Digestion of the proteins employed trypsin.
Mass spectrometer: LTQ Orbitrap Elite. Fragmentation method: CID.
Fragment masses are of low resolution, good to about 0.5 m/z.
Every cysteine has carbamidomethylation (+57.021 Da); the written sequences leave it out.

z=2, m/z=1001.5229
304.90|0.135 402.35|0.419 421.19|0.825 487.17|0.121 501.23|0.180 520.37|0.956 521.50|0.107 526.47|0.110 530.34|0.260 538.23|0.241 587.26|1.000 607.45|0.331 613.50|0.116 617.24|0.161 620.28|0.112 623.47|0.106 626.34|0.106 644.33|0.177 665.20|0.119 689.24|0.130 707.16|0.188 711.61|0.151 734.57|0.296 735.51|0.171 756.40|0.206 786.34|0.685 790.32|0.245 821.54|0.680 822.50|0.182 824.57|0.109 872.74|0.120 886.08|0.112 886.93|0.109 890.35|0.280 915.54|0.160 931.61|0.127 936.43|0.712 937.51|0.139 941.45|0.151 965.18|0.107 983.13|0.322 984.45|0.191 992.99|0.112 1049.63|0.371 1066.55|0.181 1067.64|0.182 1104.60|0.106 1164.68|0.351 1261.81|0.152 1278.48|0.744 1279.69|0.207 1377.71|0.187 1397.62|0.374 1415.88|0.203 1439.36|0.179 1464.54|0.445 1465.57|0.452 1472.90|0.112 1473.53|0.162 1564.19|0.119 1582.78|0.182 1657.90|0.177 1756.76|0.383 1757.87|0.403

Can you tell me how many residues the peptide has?
Number of residues: 19.

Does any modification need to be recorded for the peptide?
Yes, record cyclisation to pyroglutamate on the N-terminus.

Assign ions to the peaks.
402.35 (y4), 530.34 (y5), 587.26 (y6), 734.57 (y7), 821.54 (y8), 936.43 (y9), 1049.63 (y10), 1164.68 (y11), 1278.48 (y12), 1377.71 (y13), 1464.54 (y14), 538.23 (b5), 1066.55 (b10), 1415.88 (b13), 1472.90 (b14), 1657.90 (b16), 1756.76 (b17), 421.19 (b4-18), 520.37 (b5-18), 607.45 (b6-18), 1582.78 (b15-18), 521.50 (b5-18 M+1), 735.51 (y7 M+1), 822.50 (y8 M+1), 937.51 (y9 M+1), 1465.57 (y14 M+1), 1757.87 (b17 M+1)

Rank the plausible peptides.
[Gln->pyro-Glu]-QIITVSVNDLDSFGQGVAR - 0.99

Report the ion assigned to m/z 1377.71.
The ion y13 accounts for m/z 1377.71: the last 13 residues (VNDLDSFGQGVAR), charge 1+.

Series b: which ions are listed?
b5, b10, b13, b14, b16 and b17.

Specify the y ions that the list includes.
y4, y5, y6, y7, y8, y9, y10, y11, y12, y13 and y14.